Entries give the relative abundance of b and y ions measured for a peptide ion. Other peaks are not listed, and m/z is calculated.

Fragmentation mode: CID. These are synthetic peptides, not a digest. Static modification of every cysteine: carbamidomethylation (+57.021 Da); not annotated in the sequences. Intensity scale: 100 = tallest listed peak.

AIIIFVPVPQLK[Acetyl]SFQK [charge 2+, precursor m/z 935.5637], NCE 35
  298.213;1% = b3
  411.297;2% = b4
  509.272;3% = y4
  558.365;9% = b5
  607.351;1% = y10^2
  656.885;1% = y11^2
  657.433;30% = b6
  679.377;2% = y5
  730.419;1% = y12^2
  754.486;3% = b7
  786.961;3% = y13^2
  843.503;1% = y14^2
  853.555;9% = b8
  862.511;2% = b15^2
  900.045;2% = y15^2
  920.520;2% = y7
  1017.573;16% = y8
  1191.750;1% = b11
  1213.694;100% = y10
  1312.762;12% = y11
  1361.855;2% = b12
  1459.831;5% = y12
  1595.956;1% = b14
  1724.015;1% = b15

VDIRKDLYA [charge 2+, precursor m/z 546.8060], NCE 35
  253.118;3% = y2
  439.758;100% = y7^2
  497.272;2% = y8^2
  502.282;13% = b8^2
  727.410;3% = b6
  840.494;5% = b7

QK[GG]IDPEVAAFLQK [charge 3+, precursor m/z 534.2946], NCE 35
  242.648;1% = b3^2
  275.171;4% = y2
  339.203;10% = y6^2
  348.687;2% = b5^2
  371.204;3% = b2
  388.255;33% = y3
  413.209;27% = b6^2
  462.743;72% = b7^2
  484.288;11% = b3
  498.261;100% = b8^2
  501.785;51% = y9^2
  559.298;3% = y10^2
  599.315;24% = b4
  606.361;54% = y5
  607.314;34% = b10^2
  615.840;3% = y11^2
  663.856;18% = b11^2
  677.398;73% = y6
  696.367;9% = b5
  727.886;10% = b12^2
  776.466;15% = y7
  825.410;22% = b6
  924.479;4% = b7

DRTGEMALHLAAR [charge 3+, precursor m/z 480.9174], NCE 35
  175.119;9% = y1
  284.172;59% = y5^2
  317.193;41% = y3
  340.714;9% = y6^2
  376.232;5% = y7^2
  381.166;9% = b7^2
  430.277;100% = y4
  441.753;18% = y8^2
  506.237;36% = b9^2
  559.247;27% = b5
  562.779;23% = b10^2
  567.336;68% = y5
  585.308;9% = y11^2
  598.298;9% = b11^2
  633.817;5% = b12^2
  680.420;14% = y6
  690.288;14% = b6
  761.325;41% = b7
  874.409;55% = b8

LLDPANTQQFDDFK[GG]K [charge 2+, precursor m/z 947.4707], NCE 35
  342.202;2% = b3
  389.251;3% = y2
  510.292;2% = b5
  536.319;10% = y3
  624.335;4% = b6
  651.346;11% = y4
  692.828;2% = y10^2
  725.383;4% = b7
  728.347;2% = y11^2
  766.373;7% = y5
  776.873;100% = y12^2
  834.387;25% = y13^2
  853.441;4% = b8
  874.418;4% = b14^2
  890.929;7% = y14^2
  913.441;10% = y6
  981.500;3% = b9
  1041.500;6% = y7
  1128.568;2% = b10
  1169.559;4% = y8
  1243.595;4% = b11
  1270.606;10% = y9
  1358.622;3% = b12
  1384.649;7% = y10
  1455.686;1% = y11
  1505.691;1% = b13
  1552.739;4% = y12
  1667.766;1% = y13
  1747.829;1% = b14

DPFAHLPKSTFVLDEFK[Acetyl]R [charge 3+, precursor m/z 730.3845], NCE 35
  284.629;6% = b5^2
  345.224;6% = y2
  360.155;18% = b3
  368.685;3% = y5^2
  389.698;3% = b7^2
  425.227;9% = y6^2
  431.193;15% = b4
  453.745;12% = b8^2
  474.761;9% = y7^2
  492.293;24% = y3
  497.261;6% = b9^2
  547.785;12% = b10^2
  548.295;9% = y8^2
  568.251;21% = b5
  598.819;21% = y9^2
  621.336;73% = y4
  642.335;9% = y10^2
  670.854;64% = b12^2
  681.336;42% = b6
  706.383;15% = y11^2
  736.362;58% = y5
  754.909;42% = y12^2
  778.388;9% = b7
  784.909;21% = b14^2
  811.451;30% = y13^2
  849.446;100% = y6
  879.981;76% = y14^2
  906.483;15% = b8
  915.499;30% = y15^2
  922.965;18% = b16^2
  948.515;42% = y7
  989.033;18% = y16^2
  993.515;6% = b9
  1008.017;21% = b17^2
  1037.560;6% = y17^2
  1094.563;9% = b10
  1095.583;15% = y8
  1196.631;3% = y9
  1241.631;15% = b11
  1283.663;6% = y10

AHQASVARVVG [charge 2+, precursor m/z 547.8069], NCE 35
  209.103;38% = b2
  274.176;1% = y3
  337.162;22% = b3
  408.199;10% = b4
  411.222;12% = b8^2
  430.277;6% = y4
  443.759;3% = y9^2
  460.757;68% = b9^2
  495.231;5% = b5
  501.314;19% = y5
  510.291;100% = b10^2
  512.288;14% = y10^2
  594.299;5% = b6
  600.383;8% = y6
  665.337;4% = b7
  687.415;20% = y7
  758.452;36% = y8
  821.438;3% = b8
  886.510;52% = y9
  920.506;3% = b9